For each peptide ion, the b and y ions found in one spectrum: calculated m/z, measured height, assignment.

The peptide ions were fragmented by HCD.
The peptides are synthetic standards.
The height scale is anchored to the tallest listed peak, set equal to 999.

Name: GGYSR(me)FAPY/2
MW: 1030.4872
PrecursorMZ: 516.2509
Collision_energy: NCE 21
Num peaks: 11
278.114 10 b(3)
279.134 949 y(2)
350.171 30 y(3)
377.188 40 b(7)^2
425.714 250 b(8)^2
459.229 40 y(7)^2
535.262 20 b(5)
667.356 10 y(5)
682.331 40 b(6)
753.368 999 b(7)
754.388 170 y(6)

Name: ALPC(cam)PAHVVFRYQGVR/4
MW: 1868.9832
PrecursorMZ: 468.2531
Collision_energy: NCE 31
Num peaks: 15
175.119 50 y(1)
185.128 80 b(2)
420.904 90 y(10)^3
444.583 20 y(11)^3
463.254 70 y(7)^2
476.933 140 y(12)^3
512.788 210 y(8)^2
530.277 100 y(13)^3
562.322 220 y(9)^2
562.628 60 y(14)^3
622.331 40 y(5)
630.852 130 y(10)^2
666.370 90 y(11)^2
714.897 999 y(12)^2
794.912 140 y(13)^2

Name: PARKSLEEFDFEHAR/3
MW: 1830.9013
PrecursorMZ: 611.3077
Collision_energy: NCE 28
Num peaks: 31
175.119 460 y(1)
192.111 110 y(3)^2
246.156 180 y(2)
256.632 60 y(4)^2
325.198 80 b(3)
327.208 180 b(6)^2
330.167 390 y(5)^2
383.215 529 y(3)
387.680 150 y(6)^2
391.730 480 b(7)^2
456.251 859 b(8)^2
461.214 390 y(7)^2
512.258 559 y(4)
525.736 170 y(8)^2
529.785 769 b(9)^2
540.325 50 b(5)
587.299 999 b(10)^2
653.409 120 b(6)
659.326 869 y(5)
660.833 210 b(11)^2
725.354 230 b(12)^2
774.353 979 y(6)
782.452 230 b(7)
793.884 130 b(13)^2
829.402 130 b(14)^2
867.932 130 y(14)^2
911.495 290 b(8)
921.421 649 y(7)
1050.464 270 y(8)
1173.590 200 b(10)
1179.506 60 y(9)

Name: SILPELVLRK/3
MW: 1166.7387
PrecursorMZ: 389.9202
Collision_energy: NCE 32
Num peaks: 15
147.113 70 y(1)
201.123 290 b(2)
258.187 10 y(4)^2
303.214 40 y(2)
314.207 20 b(3)
314.729 20 y(5)^2
379.250 30 y(6)^2
411.260 30 b(4)
416.298 210 y(3)
427.777 999 y(7)^2
484.319 100 y(8)^2
515.366 310 y(4)
628.450 659 y(5)
757.493 569 y(6)
854.546 220 y(7)